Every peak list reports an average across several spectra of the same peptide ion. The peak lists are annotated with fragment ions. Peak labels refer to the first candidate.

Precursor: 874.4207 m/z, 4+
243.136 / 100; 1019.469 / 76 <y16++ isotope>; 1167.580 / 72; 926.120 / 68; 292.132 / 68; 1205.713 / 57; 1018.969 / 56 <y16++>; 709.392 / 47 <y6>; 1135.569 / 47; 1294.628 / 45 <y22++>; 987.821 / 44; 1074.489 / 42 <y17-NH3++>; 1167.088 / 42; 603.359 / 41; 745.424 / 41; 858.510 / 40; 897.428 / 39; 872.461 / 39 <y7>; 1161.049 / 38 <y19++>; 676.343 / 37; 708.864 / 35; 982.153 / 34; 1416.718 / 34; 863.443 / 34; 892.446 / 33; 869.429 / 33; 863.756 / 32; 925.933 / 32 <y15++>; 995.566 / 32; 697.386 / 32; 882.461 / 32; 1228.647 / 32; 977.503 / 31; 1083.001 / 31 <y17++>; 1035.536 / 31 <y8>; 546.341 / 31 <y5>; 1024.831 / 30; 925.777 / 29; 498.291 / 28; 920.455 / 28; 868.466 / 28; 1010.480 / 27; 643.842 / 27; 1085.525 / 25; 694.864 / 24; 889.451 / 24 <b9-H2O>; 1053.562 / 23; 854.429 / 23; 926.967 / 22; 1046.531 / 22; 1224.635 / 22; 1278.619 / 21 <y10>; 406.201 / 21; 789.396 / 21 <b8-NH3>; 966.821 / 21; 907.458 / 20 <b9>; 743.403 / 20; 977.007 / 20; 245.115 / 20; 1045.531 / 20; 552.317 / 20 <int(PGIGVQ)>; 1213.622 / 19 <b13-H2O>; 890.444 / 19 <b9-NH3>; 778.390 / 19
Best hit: YTNGGLTVTPGIGVQWNSENQNEYYYGVSRK
Conf.: 0.90
Mods: none; Elemental formula: C155H228N42O51; Calculated monoisotopic mass: 3493.6539 Da; Explained intensity: 28%; Backbone bonds with an ion: 10 of 30; From protein: MltA-interacting protein (mipA, P0A908); Residues: 149-179; Order taken from the database: Y1-T9, P10-I12, G13-V14, N17-Q21, N22-E23, G27-K31

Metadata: The analysed material came from Escherichia coli. Spectra were acquired by HCD fragmentation.